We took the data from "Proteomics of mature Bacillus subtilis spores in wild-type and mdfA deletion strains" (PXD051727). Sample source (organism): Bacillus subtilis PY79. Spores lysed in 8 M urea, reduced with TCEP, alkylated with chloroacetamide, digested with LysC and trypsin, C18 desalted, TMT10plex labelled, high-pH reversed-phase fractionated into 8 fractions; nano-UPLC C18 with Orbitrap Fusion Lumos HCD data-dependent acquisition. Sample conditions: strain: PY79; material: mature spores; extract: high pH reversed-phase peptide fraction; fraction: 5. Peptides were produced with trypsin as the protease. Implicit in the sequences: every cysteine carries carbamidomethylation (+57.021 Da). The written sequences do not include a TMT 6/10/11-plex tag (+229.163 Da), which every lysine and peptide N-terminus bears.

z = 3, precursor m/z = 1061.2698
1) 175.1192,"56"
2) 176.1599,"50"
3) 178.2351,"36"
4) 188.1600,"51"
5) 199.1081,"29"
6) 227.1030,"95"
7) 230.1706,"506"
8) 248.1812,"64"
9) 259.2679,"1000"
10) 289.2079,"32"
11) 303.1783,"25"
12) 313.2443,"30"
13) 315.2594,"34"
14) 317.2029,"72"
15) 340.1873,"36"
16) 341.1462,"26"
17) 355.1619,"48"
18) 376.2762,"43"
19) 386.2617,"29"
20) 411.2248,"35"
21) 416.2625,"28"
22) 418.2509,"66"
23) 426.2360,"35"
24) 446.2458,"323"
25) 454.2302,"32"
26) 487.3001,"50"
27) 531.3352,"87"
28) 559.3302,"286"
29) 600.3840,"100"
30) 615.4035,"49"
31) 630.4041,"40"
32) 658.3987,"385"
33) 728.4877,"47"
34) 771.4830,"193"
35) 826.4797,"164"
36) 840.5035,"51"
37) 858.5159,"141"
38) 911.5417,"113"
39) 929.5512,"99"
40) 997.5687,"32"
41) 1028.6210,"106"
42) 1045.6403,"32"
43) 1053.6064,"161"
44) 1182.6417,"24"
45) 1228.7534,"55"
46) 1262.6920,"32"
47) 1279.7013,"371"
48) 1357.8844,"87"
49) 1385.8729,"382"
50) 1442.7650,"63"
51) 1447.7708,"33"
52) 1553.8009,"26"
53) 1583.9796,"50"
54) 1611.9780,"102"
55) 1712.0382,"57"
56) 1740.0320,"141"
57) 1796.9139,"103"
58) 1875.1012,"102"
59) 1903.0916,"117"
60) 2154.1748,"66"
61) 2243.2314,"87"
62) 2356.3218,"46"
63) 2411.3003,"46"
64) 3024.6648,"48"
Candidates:
- SEIVISAVKPEQYPEGGLPEIALAGR: confident
Modified residues: only the fixed ones; Chemical formula: C138[13C]8H239N33[15N]2O43; Monoisotopic mass: 3180.7800 Da; Mass error: +2.4 ppm; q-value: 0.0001; From protein: Probable GTP-binding protein EngB (engB, P38424); Position in protein: 6-31; Observed mass: 3180.788 Da; Order taken from the database: P10-E11, P19-E20, A24-G25
Marked peaks:
* 175.1192 = y1
* 303.1783 = y3
* 416.2625 = y4
* 487.3001 = y5
* 600.3840 = y6
* 826.4797 = y8
* 1053.6064 = y11
* 1182.6417 = y12
* 1279.7013 = y13
* 1442.7650 = y14
* 1796.9139 = y17
* 2154.1748 = y18
* 2411.3003 = y21
* 317.2029 = b1
* 446.2458 = b2
* 559.3302 = b3
* 658.3987 = b4
* 771.4830 = b5
* 858.5159 = b6
* 929.5512 = b7
* 1028.6210 = b8
* 1385.8729 = b9
* 1611.9780 = b11
* 1740.0320 = b12
* 1903.0916 = b13
* 2243.2314 = b17
* 2356.3218 = b18
* 1553.8009 = y15-NH3
* 840.5035 = b6-H2O
* 911.5417 = b7-H2O
* 289.2079 = a1
* 418.2509 = a2
* 531.3352 = a3
* 630.4041 = a4
* 1357.8844 = a9
* 1583.9796 = a11
* 1712.0382 = a12
* 1875.1012 = a13
* 199.1081 = internal PE-CO
* 227.1030 = internal PE
* 340.1873 = internal LPE
* 341.1462 = internal PEGG
* 355.1619 = internal PEQ
* 411.2248 = internal PEIA
* 454.2302 = internal PEGGL
* 615.4035 = internal SAVK
* 230.1706 = intact tag